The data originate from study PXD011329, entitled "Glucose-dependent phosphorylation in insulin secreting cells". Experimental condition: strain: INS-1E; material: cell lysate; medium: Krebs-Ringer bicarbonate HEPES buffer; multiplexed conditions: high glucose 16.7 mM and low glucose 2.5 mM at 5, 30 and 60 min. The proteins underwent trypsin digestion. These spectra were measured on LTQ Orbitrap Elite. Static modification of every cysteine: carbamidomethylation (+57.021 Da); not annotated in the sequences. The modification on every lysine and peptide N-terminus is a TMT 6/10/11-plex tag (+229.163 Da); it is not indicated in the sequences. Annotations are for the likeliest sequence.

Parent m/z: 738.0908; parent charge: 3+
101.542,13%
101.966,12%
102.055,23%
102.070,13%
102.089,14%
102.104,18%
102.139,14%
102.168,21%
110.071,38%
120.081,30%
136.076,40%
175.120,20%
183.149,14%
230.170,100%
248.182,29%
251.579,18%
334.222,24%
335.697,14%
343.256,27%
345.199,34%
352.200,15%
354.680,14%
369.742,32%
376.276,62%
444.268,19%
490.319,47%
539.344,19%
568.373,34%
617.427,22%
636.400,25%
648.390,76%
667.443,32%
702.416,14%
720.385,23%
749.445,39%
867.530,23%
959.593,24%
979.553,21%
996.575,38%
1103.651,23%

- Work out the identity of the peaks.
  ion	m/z
E immonium	102.055
b1	343.256
y1	376.276
y2	490.319
b3	568.373
y4	648.390
b4	667.443
y5	749.445
b6	867.530
y7	959.593
b7-NH3	979.553
b7	996.575
y9	1103.651

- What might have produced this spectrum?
  LPQVAEEISGPLTSANK, 99%

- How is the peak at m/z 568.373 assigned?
  It is b3 at m/z 568.373: the first 3 residues (LPQ), charge 1+.

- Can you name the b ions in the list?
  b1, b3, b4, b6 and b7.

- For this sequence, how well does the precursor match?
  Referenced to the computed m/z of 738.0912, the error is -0.5 ppm.